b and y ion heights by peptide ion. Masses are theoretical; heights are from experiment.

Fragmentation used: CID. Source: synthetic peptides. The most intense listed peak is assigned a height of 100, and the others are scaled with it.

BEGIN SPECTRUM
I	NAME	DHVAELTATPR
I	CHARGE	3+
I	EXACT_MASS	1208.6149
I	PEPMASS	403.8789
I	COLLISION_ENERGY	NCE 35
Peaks
175.119 [4.9] "y1"; 222.632 [4.9] "y4++"; 253.093 [14.6] "b2"; 272.172 [14.6] "y2"; 273.156 [26.8] "y5++"; 329.698 [4.9] "y6++"; 333.166 [19.5] "b6++"; 352.162 [4.9] "b3";
373.219 [43.9] "y3"; 383.690 [100.0] "b7++"; 394.219 [17.1] "y7++"; 419.209 [24.4] "b8++"; 444.257 [48.8] "y4"; 469.733 [7.3] "b9++"; 545.304 [14.6] "y5"; 552.241 [24.4] "b5";
665.325 [31.7] "b6"; 766.373 [4.9] "b7"
END SPECTRUM

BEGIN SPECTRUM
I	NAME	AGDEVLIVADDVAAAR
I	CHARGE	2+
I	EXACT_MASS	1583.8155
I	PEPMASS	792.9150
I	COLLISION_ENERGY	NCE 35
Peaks
246.156 [4.0] "y2"; 317.193 [15.0] "y3"; 373.135 [2.0] "b4"; 388.230 [13.0] "y4"; 394.698 [2.0] "y8++"; 444.233 [4.0] "y9++"; 472.204 [10.0] "b5"; 487.299 [22.0] "y5";
557.317 [4.0] "y11++"; 585.288 [27.0] "b6"; 602.326 [30.0] "y6"; 671.372 [6.0] "y13++"; 698.372 [60.0] "b7"; 717.353 [56.0] "y7"; 728.886 [4.0] "y14++"; 757.396 [16.0] "y15++";
788.390 [8.0] "y8"; 797.440 [3.0] "b8"; 868.477 [35.0] "b9"; 887.458 [100.0] "y9"; 983.504 [9.0] "b10"; 1000.542 [41.0] "y10"; 1098.531 [5.0] "b11"; 1113.626 [33.0] "y11";
1197.600 [10.0] "b12"; 1212.695 [5.0] "y12"; 1268.637 [16.0] "b13"; 1339.674 [7.0] "b14"; 1341.737 [2.0] "y13"; 1410.711 [5.0] "b15"
END SPECTRUM

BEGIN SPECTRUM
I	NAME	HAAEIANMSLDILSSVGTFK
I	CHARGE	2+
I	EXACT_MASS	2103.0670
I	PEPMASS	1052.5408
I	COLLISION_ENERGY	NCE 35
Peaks
395.229 [2.0] "y3"; 409.183 [10.0] "b4"; 452.250 [34.0] "y4"; 522.267 [21.0] "b5"; 551.319 [7.0] "y5"; 593.304 [19.0] "b6"; 633.851 [2.0] "y12++"; 638.351 [15.0] "y6";
690.353 [7.0] "b13++"; 707.347 [19.0] "b7"; 725.383 [50.0] "y7"; 756.392 [1.0] "y14++"; 826.919 [2.0] "b16++"; 838.388 [83.0] "b8"; 848.453 [2.0] "y16++"; 855.430 [1.0] "b17++";
905.954 [2.0] "b18++"; 925.420 [14.0] "b9"; 948.493 [1.0] "y18++"; 951.551 [37.0] "y9"; 979.488 [3.0] "b19++"; 984.011 [2.0] "y19++"; 1038.504 [16.0] "b10"; 1066.578 [29.0] "y10";
1153.531 [36.0] "b11"; 1179.662 [23.0] "y11"; 1266.615 [100.0] "b12"; 1379.699 [35.0] "b13"; 1397.734 [27.0] "y13"; 1466.731 [11.0] "b14"; 1511.777 [40.0] "y14"; 1553.763 [4.0] "b15";
1582.815 [52.0] "y15"; 1652.831 [33.0] "b16"; 1695.899 [19.0] "y16"; 1709.853 [4.0] "b17"; 1810.900 [4.0] "b18"; 1824.941 [12.0] "y17"; 1895.978 [28.0] "y18"; 1957.969 [2.0] "b19";
1967.015 [3.0] "y19"
END SPECTRUM